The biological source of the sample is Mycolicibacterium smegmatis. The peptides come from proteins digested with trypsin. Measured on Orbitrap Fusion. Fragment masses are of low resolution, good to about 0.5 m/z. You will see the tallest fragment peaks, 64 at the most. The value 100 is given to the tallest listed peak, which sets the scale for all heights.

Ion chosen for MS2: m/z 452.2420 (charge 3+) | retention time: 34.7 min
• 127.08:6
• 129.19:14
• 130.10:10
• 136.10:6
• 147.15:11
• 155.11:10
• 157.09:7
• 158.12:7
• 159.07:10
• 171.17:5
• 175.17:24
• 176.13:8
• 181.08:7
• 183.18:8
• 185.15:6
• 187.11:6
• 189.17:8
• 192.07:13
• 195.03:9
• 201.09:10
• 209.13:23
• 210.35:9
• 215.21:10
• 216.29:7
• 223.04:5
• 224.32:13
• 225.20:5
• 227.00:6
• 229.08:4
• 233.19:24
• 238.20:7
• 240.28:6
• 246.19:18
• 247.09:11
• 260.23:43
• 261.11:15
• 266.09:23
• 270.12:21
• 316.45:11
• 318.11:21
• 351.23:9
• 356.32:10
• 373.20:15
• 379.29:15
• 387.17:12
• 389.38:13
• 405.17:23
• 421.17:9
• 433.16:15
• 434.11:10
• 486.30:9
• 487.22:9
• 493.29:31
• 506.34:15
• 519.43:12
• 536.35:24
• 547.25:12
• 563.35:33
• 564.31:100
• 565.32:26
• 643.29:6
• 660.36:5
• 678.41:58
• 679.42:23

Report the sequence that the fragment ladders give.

The precursor sits at m/z 452.2420 with charge 3+, so the neutral mass is 1353.704 Da.

y ladder (C-terminus first), start = water + proton (19.018):
y1 147.15: +128.13 = K/Q
y2 246.19: +99.04 = V
y4 506.34: +260.15 = possibly E + M, or F + L/I, or L/I + M(+15.99), or P + Y
y5 563.35: +57.01 = G
y6 678.41: +115.06 = D
End of the y ladder to MH+: 676.30 = a gap of unknown composition

b ions in order from the N-terminus, measured from a proton (1.007):
b2 209.13: +208.12 = possibly A + H
b3 266.09: +56.96 = G
b4 379.29: +113.20 = L/I
b5 493.29: +114.00 = N
b6 564.31: +71.02 = A

Given the precursor mass, the b ion at 564.31 and the y ion at 678.41 break bonds that are 113.00 apart: L/I

Sequence with mass gaps: [208.12 Da]GLNALDG[260.15 Da]V(K/Q). Leu and Ile weigh the same, so both are written L.

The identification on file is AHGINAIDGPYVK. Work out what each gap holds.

208.12 Da is AH, whose residues add up to 208.096.
260.15 Da is PY, whose residues add up to 260.116.
The peptide's calculated mass is 1353.704 Da.

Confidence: firm
Fragment assignments: 136.10: imm(Y), 147.15: y1, 209.13: b2, 238.20: a3, 246.19: y2, 266.09: b3, 351.23: a4, 379.29: b4, 493.29: b5, 506.34: y4, 563.35: y5, 564.31: b6, 565.32: b6 iso1, 678.41: y6, 679.42: y6 iso1